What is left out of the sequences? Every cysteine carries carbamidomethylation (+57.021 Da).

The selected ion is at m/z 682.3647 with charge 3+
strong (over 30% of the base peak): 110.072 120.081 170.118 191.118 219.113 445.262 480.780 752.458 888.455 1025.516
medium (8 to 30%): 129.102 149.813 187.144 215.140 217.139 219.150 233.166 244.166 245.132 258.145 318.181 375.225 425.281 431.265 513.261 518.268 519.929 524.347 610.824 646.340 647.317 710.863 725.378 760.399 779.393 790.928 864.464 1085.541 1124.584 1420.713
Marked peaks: {"imm. H": 110.07, "imm. F": 120.08, "a2": 191.12, "b2": 219.11, "b3": 318.18, "internal AVFI": 431.27, "y8(2+)": 513.26, "y4": 518.27, "y5": 647.32, "y11-H2O(2+)": 725.38, "y6": 760.40, "y12(2+)": 790.93, "y13(2+)": 864.46, "y7": 888.46, "y8": 1025.52, "y9": 1124.58}
What it could be:
- FAVFIEK(hib)VHQLETQNR: 85%
- something unlisted: 15%
Modified residues: hydroxyisobutyrylation on K7; Chemical formula: C93H145N25O27; Error: -0.9 ppm; Bonds covered: 9 of 15; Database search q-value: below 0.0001; Precursor neutral mass: 2044.072 Da; Residues the ladder does not order: F1-A2, I5-K7, T13-R16

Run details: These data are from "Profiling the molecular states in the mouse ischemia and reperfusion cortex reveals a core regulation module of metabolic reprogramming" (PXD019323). The sample was prepared from Mus musculus. Protease: trypsin. The spectra come from Q Exactive Plus, and fragmentation was by HCD.